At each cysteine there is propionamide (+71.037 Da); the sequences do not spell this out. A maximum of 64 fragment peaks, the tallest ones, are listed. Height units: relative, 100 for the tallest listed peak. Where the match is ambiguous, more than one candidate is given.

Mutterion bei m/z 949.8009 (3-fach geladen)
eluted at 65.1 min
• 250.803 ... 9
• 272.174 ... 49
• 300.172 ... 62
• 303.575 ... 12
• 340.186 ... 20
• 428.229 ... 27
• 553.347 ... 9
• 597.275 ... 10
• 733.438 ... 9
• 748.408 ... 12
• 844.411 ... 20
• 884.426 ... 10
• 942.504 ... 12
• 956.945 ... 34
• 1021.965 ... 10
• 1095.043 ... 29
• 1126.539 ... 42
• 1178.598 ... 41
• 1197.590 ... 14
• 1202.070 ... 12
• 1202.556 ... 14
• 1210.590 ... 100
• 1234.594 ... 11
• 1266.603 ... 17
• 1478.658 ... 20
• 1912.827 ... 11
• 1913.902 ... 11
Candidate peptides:
#1 LWQPAPLEPLSHPDAGLESM[Oxidation]VGEETK - 0.60
Precursor neutral mass: 2846.381 Da
Assigned peaks:
272.17	a2
300.17	b2
340.19	int PLE
428.23	b3
956.95	y18^2
1126.54	y21^2
1202.07	y23-NH3^2
1210.59	y23^2
1266.60	y12
1478.66	y14

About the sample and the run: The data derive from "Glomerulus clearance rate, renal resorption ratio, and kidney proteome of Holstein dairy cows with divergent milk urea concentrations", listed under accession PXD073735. This one is from Bos taurus. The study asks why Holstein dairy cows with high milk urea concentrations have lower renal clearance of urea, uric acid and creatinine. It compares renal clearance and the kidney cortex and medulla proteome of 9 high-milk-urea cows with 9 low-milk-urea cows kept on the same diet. Recorded for this sample: strain: German Holstein; material: kidney cortex and medulla; medium: total mixed ration, 15% crude protein. Protease: trypsin. The peptides were measured on Q Exactive HF.